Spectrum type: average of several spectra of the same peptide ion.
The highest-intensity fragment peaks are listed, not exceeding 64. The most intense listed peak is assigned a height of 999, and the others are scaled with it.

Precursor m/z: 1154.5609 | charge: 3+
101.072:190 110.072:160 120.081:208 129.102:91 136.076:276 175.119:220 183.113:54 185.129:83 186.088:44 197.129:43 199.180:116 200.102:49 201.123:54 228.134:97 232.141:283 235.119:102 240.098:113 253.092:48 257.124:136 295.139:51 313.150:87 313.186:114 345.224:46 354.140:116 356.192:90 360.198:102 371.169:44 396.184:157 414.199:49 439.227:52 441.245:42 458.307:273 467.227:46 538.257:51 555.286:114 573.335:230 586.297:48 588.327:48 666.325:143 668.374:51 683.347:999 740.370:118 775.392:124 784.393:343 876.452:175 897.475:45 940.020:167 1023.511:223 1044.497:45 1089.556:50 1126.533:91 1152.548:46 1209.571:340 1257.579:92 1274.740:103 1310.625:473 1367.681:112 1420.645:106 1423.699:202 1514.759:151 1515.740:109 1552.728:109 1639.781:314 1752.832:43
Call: IIDIVQSHGADFAFPSQ(+0.98)TLYMDNITPPEQGR
Match probability: 70%
Other contenders: IIDIVQSHGADFAFPSQTLYMDN(+0.98)ITPPEQGR, probability 10%; IIDIVQ(+0.98)SHGADFAFPSQTLYMDNITPPEQGR, probability 5%
The peaks do not settle the modification site.
Species: Escherichia coli
What each peak is (best match): imm(Q) (101.07), imm(H) (110.07), imm(F) (120.08), imm(Y) (136.08), y1+ (175.12), int(QG) (186.09), a2+ (199.18), int(VQ) (228.13), y2+ (232.14), y3+ (360.20), y5+ (586.30), y6-NH3+ (666.33), y6+ (683.35), y7+ (784.39), y8+ (897.48), y10+ (1126.53), y11+ (1257.58), b13+ (1367.68), y12+ (1420.65), b14+ (1514.76), y13-H2O+ (1515.74)

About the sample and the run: The sample material stems from Escherichia coli. Frag. method: HCD.